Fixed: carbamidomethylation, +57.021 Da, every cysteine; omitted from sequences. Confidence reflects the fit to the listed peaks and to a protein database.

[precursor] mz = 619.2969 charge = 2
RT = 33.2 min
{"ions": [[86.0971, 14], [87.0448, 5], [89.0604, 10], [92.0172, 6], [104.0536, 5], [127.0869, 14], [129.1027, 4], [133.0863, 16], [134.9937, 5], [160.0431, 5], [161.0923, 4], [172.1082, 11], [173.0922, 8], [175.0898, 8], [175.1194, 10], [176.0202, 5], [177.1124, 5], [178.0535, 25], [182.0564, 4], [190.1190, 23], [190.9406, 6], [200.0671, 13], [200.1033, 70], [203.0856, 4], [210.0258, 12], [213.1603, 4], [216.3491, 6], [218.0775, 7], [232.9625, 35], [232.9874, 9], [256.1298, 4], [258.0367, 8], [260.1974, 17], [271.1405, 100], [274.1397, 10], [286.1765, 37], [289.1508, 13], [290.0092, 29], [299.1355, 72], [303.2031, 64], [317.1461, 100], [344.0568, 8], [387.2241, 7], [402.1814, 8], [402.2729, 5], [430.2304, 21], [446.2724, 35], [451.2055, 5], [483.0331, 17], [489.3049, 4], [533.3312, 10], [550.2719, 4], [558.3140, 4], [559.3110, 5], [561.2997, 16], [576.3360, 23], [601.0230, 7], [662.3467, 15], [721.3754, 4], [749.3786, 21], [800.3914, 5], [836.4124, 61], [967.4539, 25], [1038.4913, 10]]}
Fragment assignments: y1 175.1194; y4 446.2724; y5 561.2997; y6 662.3467; y7 749.3786; y8 836.4124; y9 967.4539; y10 1038.4913; b2 200.1033; b3 271.1405; b4 402.1814; a2 172.1082; imm. L/I 86.0971; imm. M 104.0536
Suggested sequence: [+43.0058]-GVAMSSTDGLTR, probability 85%; else none of these, probability 15%
Molecular formula: C48H84N16O20S; Share of listed intensity explained: 36%; Backbone bonds with an ion: 8 of 11; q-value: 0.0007; Neutral mass: 1236.579 Da

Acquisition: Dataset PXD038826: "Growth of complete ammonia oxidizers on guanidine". The origin of the sample is Candidatus Nitrospira inopinata. The protease here was trypsin. The mass spectrometer used was Q Exactive HF, with HCD as the fragmentation method.